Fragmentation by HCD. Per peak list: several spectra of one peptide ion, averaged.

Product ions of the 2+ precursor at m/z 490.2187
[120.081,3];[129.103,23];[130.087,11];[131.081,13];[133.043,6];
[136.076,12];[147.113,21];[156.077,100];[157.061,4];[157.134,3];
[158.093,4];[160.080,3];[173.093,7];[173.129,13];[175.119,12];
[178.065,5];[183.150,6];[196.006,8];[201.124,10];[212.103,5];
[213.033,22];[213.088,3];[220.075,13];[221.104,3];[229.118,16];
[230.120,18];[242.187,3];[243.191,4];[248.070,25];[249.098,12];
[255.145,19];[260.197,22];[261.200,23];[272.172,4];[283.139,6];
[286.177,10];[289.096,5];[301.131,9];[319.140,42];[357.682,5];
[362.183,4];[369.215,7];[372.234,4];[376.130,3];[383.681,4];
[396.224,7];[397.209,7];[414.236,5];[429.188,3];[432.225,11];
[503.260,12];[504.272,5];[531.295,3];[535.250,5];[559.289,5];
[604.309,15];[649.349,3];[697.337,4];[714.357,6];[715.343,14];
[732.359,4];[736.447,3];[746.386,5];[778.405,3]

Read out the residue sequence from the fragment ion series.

The precursor is at m/z 490.2187, its charge is 2+, and its neutral mass is 978.423 Da.

Reading the y ions from the C-terminus, with water plus a proton (19.018) as the start:
y1 156.077: +137.059 = H
y2 319.140: +163.063 = Y
y3 432.225: +113.085 = L/I
y4 503.260: +71.035 = A
y5 604.309: +101.049 = T
y6 732.359: +128.050 = Q
Spacing between the final y ion and MH+: 247.07 = a gap of unknown composition

The b series goes from the N-terminus, and its starting value is a proton (1.007):
b? 248.070: +247.063 = a gap of unknown composition
b? 376.130: +128.060 = Q

These steps get as far as {247.063}QTALYH, leaving the gaps open. L stands for leucine or isoleucine, which have the same mass.

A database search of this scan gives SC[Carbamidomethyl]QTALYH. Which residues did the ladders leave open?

SC[Carbamidomethyl] accounts for the 247.063 gap (calc. 247.063).
Its calculated mass is 978.423 Da, and the precursor gives 978.423.

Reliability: secure
Fragment ions:
| m/z | ion |
|---|---|
| 156.077 | y1 |
| 319.140 | y2 |
| 248.070 | b2 |
| 604.309 | y5 |
| 715.343 | y6-NH3 |
| 220.075 | a2 |
| 136.076 | imm. Y |
| 503.260 | y4 |
| 432.225 | y3 |
| 286.177 | internal TAL |
| 301.131 | y2-H2O |
| 714.357 | y6-H2O |
| 133.043 | imm. C(cam) |
| 414.236 | internal QTAL |
| 357.682 | y6-H2O(2+) |
| 732.359 | y6 |
| 376.130 | b3 |